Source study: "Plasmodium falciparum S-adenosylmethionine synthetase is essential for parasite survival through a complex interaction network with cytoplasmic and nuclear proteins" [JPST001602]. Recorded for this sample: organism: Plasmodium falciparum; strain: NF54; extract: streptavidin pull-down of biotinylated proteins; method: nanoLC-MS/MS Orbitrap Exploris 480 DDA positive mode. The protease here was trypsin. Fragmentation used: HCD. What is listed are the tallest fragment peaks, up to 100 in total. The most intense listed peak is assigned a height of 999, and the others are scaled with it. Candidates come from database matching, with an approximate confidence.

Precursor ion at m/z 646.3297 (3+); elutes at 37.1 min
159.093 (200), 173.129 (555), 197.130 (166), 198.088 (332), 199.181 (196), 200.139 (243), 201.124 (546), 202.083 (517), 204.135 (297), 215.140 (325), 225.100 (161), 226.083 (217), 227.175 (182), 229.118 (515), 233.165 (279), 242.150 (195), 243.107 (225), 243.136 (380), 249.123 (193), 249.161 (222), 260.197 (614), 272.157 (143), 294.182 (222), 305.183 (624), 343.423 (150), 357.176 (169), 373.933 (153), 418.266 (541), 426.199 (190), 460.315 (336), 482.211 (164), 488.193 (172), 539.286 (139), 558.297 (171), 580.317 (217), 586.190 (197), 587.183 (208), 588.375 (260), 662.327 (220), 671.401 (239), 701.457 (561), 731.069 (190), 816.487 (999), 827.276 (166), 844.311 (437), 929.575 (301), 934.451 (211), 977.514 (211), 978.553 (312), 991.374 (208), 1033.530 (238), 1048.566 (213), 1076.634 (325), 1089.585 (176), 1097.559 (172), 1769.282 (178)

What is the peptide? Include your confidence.
- QNMDDKEFLDLQSIIK	very strong

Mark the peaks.
y2 (260.20) | y4 (460.32) | y5 (588.38) | y6 (701.46) | y7 (816.49) | y8 (929.58) | y9 (1076.63) | b2 (243.11) | b2-H2O (225.10) | b2-NH3 (226.08) | b5-H2O (586.19) | b5-NH3 (587.18) | b7-NH3 (844.31) | b8-NH3 (991.37) | internal DLQ (357.18)

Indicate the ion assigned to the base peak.
m/z 816.487 corresponds to y7, i.e. the last 7 residues (DLQSIIK), charge 1+.

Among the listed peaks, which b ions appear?
b2.